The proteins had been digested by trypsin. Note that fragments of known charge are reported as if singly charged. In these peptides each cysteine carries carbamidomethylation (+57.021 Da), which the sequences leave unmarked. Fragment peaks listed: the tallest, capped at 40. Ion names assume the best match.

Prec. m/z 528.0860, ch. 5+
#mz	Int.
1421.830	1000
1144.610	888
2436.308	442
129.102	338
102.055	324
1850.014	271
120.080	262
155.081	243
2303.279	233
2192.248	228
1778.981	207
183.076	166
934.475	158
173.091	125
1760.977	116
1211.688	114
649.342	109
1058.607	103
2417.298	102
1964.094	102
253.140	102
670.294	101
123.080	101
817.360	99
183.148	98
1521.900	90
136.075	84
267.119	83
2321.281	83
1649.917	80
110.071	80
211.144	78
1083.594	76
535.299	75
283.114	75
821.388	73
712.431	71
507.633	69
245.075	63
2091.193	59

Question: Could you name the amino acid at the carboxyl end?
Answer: Residue: arginine (R).

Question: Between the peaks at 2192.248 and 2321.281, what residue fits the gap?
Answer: Peak-to-peak difference 129.033; matches glutamate (E), residue mass 129.043.

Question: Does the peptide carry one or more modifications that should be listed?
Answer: Negative.

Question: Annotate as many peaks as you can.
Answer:
- y5, 535.30
- y6, 649.34
- y10, 1083.59
- y11, 1211.69
- y13, 1421.83
- y14+++, 507.63
- y15, 1649.92
- y16, 1778.98
- y17, 1850.01
- y19, 2091.19
- y20, 2192.25
- y21, 2321.28
- y22, 2436.31
- y16-H2O, 1760.98
- y21-H2O, 2303.28
- b2-H2O, 183.08
- b21-H2O++, 1144.61
- a1, 102.06
- a2, 173.09
- int(PL-CO), 183.15
- int(PL), 211.14
- int(DE), 245.08
- Imm-H, 110.07
- Imm-F, 120.08

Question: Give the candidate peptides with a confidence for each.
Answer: EADETKLAEEVPLKILAHNGFVGR
Probability: 0.99
Other contenders: none close